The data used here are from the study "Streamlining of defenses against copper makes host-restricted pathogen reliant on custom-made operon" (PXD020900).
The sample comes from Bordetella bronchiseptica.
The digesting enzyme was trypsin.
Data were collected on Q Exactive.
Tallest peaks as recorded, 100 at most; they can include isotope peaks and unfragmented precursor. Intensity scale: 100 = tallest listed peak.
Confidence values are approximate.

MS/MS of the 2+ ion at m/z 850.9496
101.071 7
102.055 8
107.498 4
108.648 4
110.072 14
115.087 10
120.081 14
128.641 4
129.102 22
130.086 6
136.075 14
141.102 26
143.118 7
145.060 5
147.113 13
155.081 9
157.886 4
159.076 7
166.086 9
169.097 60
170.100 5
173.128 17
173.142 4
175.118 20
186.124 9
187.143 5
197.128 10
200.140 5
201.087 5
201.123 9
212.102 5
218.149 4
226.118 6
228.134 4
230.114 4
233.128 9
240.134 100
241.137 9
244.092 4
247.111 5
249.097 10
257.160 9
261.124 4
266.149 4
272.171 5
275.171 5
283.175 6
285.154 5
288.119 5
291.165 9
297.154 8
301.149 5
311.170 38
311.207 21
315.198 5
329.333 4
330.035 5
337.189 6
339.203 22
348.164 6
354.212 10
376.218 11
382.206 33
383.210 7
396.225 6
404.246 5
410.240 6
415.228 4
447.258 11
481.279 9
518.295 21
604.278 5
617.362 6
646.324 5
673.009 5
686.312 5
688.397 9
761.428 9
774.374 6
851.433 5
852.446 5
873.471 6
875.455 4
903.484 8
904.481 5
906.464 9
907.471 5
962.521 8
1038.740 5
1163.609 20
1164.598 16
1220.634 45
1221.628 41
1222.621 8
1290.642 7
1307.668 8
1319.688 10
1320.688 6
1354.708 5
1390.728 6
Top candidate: AAPAAVGPYSQAVAATGAK
Assignment confidence: confident
Next best: none
Mods: none
Backbone bonds with an ion: 14 of 18
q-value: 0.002
Protein's organism: Bordetella bronchiseptica
Termini: one end was not made by the enzyme
Stretches of unproven order: A1-P3, P8-Y9, S10-Q11
Annotation:
ion	m/z
imm. Q	101.071
a_2	115.087
y_1-H2O	129.102
y_1-NH3	130.086
imm. Y	136.075
int AP-CO	141.102
y_1	147.113
int GP	155.081
int TG	159.076
int AP	169.097
int AP isotope	170.100
y_2-H2O	200.140
y_2-NH3	201.123
int ATG-H2O	212.102
y_2	218.149
int AVG	228.134
int ATG	230.114
int PY-CO	233.128
b_3	240.134
b_3 isotope	241.137
y_3-H2O	257.160
int PY	261.124
y_3	275.171
a_4	283.175
int AATG	301.149
b_4	311.170
int PAAV	339.203
a_5	354.212
y_4	376.218
b_5	382.206
b_5 isotope	383.210
int PAAVG	396.225
y_5	447.258
b_6	481.279
y_6	518.295
y_7	617.362
y_8	688.397
y_10	903.484
y_10 isotope	904.481
y_12	1163.609
y_13	1220.634
y_13 isotope	1221.628
y_13 2nd isotope	1222.621
b_15-H2O	1307.668
y_14	1319.688
y_14 isotope	1320.688
y_15	1390.728